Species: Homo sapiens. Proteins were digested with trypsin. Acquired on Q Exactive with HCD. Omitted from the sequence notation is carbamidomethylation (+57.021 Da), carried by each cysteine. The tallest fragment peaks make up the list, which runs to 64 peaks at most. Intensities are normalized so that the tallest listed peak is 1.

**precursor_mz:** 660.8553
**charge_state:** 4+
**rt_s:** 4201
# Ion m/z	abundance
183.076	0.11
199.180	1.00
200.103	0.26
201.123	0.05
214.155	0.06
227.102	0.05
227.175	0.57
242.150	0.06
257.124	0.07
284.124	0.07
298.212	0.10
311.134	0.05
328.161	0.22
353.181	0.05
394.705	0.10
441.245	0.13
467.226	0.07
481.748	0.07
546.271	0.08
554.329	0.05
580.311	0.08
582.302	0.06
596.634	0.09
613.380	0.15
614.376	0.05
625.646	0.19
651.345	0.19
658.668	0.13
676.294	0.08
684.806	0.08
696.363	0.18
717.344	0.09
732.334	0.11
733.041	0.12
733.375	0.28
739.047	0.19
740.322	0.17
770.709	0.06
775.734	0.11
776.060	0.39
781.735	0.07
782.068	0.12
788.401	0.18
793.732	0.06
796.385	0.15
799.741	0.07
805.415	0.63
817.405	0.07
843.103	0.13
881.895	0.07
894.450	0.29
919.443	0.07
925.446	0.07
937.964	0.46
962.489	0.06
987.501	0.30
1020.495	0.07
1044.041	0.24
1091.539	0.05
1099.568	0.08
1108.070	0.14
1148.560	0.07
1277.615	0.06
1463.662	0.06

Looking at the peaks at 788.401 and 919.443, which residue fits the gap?
Observed 131.042, residue mass 131.040, matched to methionine (M).

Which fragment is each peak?
467.226 y(3) +YER, 580.311 y(4) +I, 651.345 y(5) +A, 788.401 y(6) +H, 394.705 y(6)^2+, 919.443 y(7) +M, 1020.495 y(8) +T, 1148.560 y(9) +Q, 1463.662 y(11) +WE, 732.334 y(11)^2+, 796.385 y(12)^2+ +K, 894.450 y(14)^2+ +PV, 596.634 y(14)^3+, 937.964 y(15)^2+ +S, 625.646 y(15)^3+, 987.501 y(16)^2+ +V, 658.668 y(16)^3+, 1044.041 y(17)^2+ +L, 696.363 y(17)^3+, 1108.070 y(18)^2+ +Q, 739.047 y(18)^3+, 781.735 y(19)^3+ +Q, 805.415 y(20)^3+ +A, 843.103 y(21)^3+ +L, 227.175 b(2) +LL, 298.212 b(3) +A, 554.329 b(5) +QQ, 1099.568 y(18)-17^2+, 199.180 a(2), 200.103 int(AQ), 214.155 int(QL-28), 242.150 int(QL), 257.124 int(QQ), 328.161 int(AQQ), 441.245 int(LAQQ), 782.068 y(19)^3+ iso1

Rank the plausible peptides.
LLAQQLVSPVKWEQTMHAIYER
Confidence in the match: 99%

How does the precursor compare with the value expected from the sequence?
Theoretical m/z = 660.8546, thus error = +1.0 ppm.

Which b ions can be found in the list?
b2, b3 and b5.